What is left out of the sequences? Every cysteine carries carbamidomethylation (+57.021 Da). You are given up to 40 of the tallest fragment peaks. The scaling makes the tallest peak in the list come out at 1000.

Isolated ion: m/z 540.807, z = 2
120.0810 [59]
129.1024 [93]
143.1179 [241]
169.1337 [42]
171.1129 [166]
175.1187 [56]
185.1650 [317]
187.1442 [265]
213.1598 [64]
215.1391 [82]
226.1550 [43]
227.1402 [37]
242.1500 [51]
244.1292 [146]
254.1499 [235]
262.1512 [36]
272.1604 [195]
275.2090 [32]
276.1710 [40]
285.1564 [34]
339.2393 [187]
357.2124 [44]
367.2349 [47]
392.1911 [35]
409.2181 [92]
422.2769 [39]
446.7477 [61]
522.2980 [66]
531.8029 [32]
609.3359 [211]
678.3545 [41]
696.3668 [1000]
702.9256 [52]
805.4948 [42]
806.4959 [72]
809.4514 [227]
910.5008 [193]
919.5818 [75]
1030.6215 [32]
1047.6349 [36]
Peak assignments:
120.0810 imm(F)
143.1179 a_2+
171.1129 b_2+
175.1187 y_1+
187.1442 internal-LT-CO
215.1391 internal-LT
254.1499 b_3-H2O+
262.1512 y_2+
272.1604 b_3+
367.2349 b_4-H2O+
392.1911 y_3-NH3+
409.2181 y_3+
446.7477 y_8-H2O++
522.2980 y_4+
531.8029 precursor-H2O++
609.3359 y_5+
678.3545 y_6-H2O+
696.3668 y_6+
809.4514 y_7+
910.5008 y_8+
Peptide candidates:
  GLTISSLFSR | very high
Share of listed intensity explained: 69%
Bond coverage: 8 of 9
Precursor neutral mass: 1079.599 Da
Order not shown by the fragments: G1-L2

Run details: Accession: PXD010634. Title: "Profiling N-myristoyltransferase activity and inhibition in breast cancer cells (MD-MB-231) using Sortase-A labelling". In terms of species, the sample is from Homo sapiens. Enzyme: trypsin. MS2 spectra: HCD, acquired on Q Exactive.